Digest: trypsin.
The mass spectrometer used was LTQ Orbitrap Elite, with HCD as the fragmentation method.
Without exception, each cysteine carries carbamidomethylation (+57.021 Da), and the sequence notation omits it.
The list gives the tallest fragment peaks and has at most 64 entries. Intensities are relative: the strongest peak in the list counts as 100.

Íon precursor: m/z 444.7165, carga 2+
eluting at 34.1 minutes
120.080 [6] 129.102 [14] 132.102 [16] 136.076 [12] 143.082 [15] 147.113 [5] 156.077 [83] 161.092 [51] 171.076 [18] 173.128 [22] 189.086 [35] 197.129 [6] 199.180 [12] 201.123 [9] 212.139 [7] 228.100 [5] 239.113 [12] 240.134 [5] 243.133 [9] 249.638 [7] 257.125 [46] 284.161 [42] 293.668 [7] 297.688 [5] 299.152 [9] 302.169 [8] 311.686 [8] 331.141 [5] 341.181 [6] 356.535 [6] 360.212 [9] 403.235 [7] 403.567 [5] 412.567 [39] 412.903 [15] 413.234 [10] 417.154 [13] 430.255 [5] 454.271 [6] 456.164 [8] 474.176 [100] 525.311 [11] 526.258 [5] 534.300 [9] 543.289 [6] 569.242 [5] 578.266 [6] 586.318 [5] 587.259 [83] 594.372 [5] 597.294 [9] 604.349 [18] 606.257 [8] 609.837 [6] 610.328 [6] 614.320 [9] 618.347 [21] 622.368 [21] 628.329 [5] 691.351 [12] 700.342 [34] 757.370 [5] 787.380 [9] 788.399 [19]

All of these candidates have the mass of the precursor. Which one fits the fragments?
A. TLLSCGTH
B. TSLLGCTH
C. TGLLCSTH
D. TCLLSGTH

Answer: B (TSLLGCTH). b and y ion matches: 4 for A, 9 for B, 3 for C and 3 for D.

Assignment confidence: confident
Annotated peaks: 156.08 -> y1, 257.13 -> y2, 417.15 -> y3, 474.18 -> y4, 587.26 -> y5, 700.34 -> y6, 787.38 -> y7, 189.09 -> b2, 302.17 -> b3, 239.11 -> y2-H2O, 456.16 -> y4-H2O, 569.24 -> y5-H2O, 171.08 -> b2-H2O, 284.16 -> b3-H2O, 161.09 -> a2, 173.13 -> int SL-CO, 201.12 -> int SL, 331.14 -> int LGC